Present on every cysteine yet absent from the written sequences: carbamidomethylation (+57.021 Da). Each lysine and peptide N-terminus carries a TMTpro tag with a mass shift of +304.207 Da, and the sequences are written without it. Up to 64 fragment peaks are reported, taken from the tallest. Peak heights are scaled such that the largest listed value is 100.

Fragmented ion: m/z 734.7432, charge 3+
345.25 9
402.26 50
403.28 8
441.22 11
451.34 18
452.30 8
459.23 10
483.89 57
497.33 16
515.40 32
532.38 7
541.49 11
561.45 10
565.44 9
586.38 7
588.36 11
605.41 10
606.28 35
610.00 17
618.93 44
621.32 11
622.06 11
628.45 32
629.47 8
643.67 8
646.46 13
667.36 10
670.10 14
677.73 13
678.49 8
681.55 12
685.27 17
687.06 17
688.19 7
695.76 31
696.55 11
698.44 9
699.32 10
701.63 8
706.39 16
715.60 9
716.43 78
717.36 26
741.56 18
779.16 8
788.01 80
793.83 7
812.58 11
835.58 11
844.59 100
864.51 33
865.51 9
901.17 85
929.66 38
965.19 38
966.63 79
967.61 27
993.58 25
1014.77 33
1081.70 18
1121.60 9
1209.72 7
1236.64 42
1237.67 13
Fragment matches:
345.25: y3
402.26: y4
515.40: y5
628.45: y6
741.56: y7
812.58: y8
966.63: y10
483.89: y10^2
1081.70: y11
541.49: y11^2
1209.72: y12
605.41: y12^2
670.10: y13^2
646.46: b3
864.51: b5
993.58: b6
1121.60: b7
1236.64: b8
667.36: b9^2
695.76: b10^2
788.01: b12^2
844.59: b13^2
901.17: b14^2
929.66: b15^2
965.19: b16^2
1014.77: b17^2
532.38: y11-H2O^2
687.06: b10-H2O^2
835.58: b13-H2O^2
497.33: y5-H2O or b6^2
779.16: y15^2 or b12-H2O^2
403.28: y4 iso1
629.47: y6 iso1
865.51: b5 iso1
967.61: y10 iso1
1237.67: b8 iso1
Candidate sequences:
1) LLDSMEQDPGALLLGAVR [very high, 99%]
Mods: only the fixed ones | Molecular formula: C90[13C]7H165N23[15N]2O30S | Theoretical neutral mass: 2201.2050 Da | Cleavages seen: 14 of 17 | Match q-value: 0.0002 | Observed mass: 2201.208 Da | Order taken from the database: L1-D3, S4-M5

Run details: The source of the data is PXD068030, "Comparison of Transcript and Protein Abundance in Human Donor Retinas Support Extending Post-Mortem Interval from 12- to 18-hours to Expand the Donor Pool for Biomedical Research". The specimen is from Homo sapiens. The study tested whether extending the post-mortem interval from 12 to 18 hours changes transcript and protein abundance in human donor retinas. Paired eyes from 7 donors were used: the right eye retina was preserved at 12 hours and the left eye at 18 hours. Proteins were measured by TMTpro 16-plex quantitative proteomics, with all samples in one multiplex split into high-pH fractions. Sample details: material: retina (macular punch inferior to fovea); mixed in multiplex: post-mortem interval 12 h and 18 h, 7 donors; fraction: high pH fraction 29% acetonitrile. Proteins were digested with trypsin. Note that the data were acquired on Orbitrap Eclipse with CID fragmentation. The fragment scans are low resolution (about ±0.5 m/z).